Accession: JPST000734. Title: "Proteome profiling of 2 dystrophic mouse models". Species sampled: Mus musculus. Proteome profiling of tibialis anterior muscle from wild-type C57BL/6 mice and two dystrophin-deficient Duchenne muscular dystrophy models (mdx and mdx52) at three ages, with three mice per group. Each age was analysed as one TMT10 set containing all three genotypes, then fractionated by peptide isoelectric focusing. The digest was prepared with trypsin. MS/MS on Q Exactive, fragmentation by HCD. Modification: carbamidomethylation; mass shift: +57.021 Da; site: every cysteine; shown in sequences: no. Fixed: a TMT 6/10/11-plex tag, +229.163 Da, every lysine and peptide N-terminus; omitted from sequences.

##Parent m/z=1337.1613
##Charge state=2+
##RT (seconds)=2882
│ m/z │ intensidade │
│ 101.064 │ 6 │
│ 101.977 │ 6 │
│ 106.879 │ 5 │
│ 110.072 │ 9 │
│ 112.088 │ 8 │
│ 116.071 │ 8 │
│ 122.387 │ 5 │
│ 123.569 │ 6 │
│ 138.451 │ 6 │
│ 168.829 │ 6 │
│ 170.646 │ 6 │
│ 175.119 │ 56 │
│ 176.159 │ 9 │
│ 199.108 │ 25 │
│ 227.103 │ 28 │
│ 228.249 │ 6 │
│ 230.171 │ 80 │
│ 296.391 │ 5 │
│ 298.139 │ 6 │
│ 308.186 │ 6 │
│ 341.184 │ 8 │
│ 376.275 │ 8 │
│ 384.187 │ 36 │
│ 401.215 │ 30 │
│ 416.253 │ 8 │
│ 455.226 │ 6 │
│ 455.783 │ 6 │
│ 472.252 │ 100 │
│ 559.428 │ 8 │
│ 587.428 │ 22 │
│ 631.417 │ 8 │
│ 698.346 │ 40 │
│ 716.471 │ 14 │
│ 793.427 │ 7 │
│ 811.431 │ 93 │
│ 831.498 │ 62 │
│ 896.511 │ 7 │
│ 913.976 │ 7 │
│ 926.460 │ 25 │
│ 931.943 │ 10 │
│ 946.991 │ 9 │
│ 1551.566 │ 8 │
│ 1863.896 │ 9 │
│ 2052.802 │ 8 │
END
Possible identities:
1. KEDGTFYEFGDDIPEAPER [99%]
Calculated mass: 2672.3012 Da | Precursor error: +2.6 ppm | Share of listed intensity explained: 79% | Bonds covered: 9 of 18 | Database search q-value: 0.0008 | Protein: Asparagine--tRNA ligase, cytoplasmic (Nars1, Q8BP47) | Precursor neutral mass: 2672.308 Da | Stretches of unproven order: G4-D11, P14-E15, P17-E18
Marked peaks: immonium R-NH3 (112.09) | y1 (175.12) | PE-CO internal (199.11) | PE internal (227.10) | tag ion (230.17) | PEA internal (298.14) | y3-NH3 (384.19) | y3 (401.22) | y4-NH3 (455.23) | y4 (472.25) | a1 (559.43) | b1 (587.43) | y6 (698.35) | b2 (716.47) | y7-H2O (793.43) | y7 (811.43) | b3 (831.50) | y8 (926.46) | b12++ (931.94)